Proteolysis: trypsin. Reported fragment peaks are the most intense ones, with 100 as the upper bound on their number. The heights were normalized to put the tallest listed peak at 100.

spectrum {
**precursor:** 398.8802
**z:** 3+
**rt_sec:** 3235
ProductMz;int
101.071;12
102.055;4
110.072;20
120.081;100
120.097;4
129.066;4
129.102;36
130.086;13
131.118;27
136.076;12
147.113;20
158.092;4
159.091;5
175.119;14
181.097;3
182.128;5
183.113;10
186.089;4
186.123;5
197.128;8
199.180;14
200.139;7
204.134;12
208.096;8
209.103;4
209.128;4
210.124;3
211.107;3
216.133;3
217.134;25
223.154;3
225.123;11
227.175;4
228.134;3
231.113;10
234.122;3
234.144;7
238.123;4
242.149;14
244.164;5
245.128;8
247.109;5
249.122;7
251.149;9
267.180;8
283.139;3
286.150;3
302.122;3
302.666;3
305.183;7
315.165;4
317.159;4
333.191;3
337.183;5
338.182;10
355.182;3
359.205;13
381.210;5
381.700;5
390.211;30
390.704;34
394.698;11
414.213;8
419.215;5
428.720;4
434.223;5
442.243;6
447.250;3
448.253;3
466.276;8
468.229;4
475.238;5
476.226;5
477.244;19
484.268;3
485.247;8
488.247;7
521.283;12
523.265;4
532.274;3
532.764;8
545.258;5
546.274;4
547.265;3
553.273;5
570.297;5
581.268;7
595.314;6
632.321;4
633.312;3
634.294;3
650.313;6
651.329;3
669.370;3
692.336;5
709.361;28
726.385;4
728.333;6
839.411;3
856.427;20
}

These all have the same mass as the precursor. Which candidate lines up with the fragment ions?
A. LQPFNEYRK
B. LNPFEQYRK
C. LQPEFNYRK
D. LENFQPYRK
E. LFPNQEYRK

Answer: A
For the b and y ions, the match counts are 9 for A, 3 for B, 6 for C, 2 for D and 4 for E.

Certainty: 0.99
Fragment matches: {"imm Q": 101.07, "imm E": 102.06, "imm F": 120.08, "y1-H2O+": 129.10, "y1-NH3+": 130.09, "imm Y": 136.08, "y1+": 147.11, "b2-NH3+": 225.12, "b2+": 242.15, "y6+++": 286.15, "y5++": 355.18, "y6++": 428.72, "y3+": 466.28, "y7++": 477.24, "y8-H2O++": 532.27, "y8-NH3++": 532.76, "y4+": 595.31, "y5-NH3+": 692.34, "y5+": 709.36, "y6-NH3+": 839.41, "y6+": 856.43}